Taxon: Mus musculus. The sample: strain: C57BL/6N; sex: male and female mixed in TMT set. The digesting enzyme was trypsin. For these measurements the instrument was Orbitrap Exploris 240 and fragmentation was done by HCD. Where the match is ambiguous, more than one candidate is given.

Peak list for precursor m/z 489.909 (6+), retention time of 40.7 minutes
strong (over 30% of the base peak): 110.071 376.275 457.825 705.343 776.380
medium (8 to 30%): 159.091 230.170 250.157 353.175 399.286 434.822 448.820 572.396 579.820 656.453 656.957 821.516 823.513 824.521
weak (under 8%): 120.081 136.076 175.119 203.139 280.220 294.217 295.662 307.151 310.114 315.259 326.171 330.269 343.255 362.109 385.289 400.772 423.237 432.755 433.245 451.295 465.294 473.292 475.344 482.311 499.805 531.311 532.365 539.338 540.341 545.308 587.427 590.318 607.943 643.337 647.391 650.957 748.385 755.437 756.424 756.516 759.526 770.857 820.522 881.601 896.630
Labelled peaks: 376.28 is y1 +K[TMT6plex], 475.34 is y2 +V, 532.37 is y3 +G, 647.39 is y4 +D, 643.34 is b3 +[TMT6plex]-Q[Deamidated]FH, 756.42 is b4 +L, 770.86 is b11^2, 607.94 is b14^3 +HGS, 650.96 is b15^3 +E, 310.11 is int DHG, 110.07 is imm. H, 120.08 is imm. F, 159.09 is imm. W, 230.17 is tag ion
Match: [TMT6plex]-Q[Deamidated]FHLHWGSSDDHGSEHTVDGVK[TMT6plex] (confidence 80%); anything else (confidence 20%)
Neutral mass: 2933.410 Da